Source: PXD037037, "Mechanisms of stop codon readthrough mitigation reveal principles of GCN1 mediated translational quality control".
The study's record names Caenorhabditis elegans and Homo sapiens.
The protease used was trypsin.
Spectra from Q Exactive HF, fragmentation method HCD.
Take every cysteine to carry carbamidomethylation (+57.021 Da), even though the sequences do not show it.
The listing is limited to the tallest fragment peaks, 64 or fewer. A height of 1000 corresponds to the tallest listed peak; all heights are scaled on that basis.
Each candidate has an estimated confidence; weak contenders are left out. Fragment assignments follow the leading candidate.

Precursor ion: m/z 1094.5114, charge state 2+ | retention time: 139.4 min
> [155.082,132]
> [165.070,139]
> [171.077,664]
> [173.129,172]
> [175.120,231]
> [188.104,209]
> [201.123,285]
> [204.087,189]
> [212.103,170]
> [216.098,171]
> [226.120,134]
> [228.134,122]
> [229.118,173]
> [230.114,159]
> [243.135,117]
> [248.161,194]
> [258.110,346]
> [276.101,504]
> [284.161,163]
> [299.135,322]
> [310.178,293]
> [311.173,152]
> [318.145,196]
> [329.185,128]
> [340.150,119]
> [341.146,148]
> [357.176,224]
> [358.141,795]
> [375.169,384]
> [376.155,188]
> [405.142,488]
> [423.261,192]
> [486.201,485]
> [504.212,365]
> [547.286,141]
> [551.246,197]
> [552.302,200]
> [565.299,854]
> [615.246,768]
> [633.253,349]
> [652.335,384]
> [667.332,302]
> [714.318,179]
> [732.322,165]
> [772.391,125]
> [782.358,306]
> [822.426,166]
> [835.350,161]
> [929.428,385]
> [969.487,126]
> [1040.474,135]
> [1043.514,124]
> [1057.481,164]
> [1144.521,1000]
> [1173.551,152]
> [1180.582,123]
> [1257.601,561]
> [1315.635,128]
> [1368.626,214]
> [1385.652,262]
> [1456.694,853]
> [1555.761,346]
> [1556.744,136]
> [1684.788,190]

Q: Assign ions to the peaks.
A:
310.18,y2+
423.26,y3+
552.30,y4+
667.33,y5+
782.36,y6+
929.43,y7+
1057.48,y8+
1144.52,y9+
1257.60,y10+
1385.65,y11+
1456.69,y12+
1555.76,y13+
1684.79,y14+
229.12,b2+
376.16,b3+
504.21,b4+
633.25,b5+
732.32,b6+
1368.63,y11-NH3+
358.14,b3-H2O+
486.20,b4-H2O+
615.25,b5-H2O+
714.32,b6-H2O+
201.12,a2+
188.10,int. SQ-CO
216.10,int. SQ
230.11,int. QE-CO
243.14,int. EL
258.11,int. QE
276.10,int. M[Oxidation]Q
357.18,int. QEV
375.17,int. VM[Oxidation]Q
405.14,int. M[Oxidation]QE

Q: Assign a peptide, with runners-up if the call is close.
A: EVM[Oxidation]QEVAQLSQFDDELYK 0.99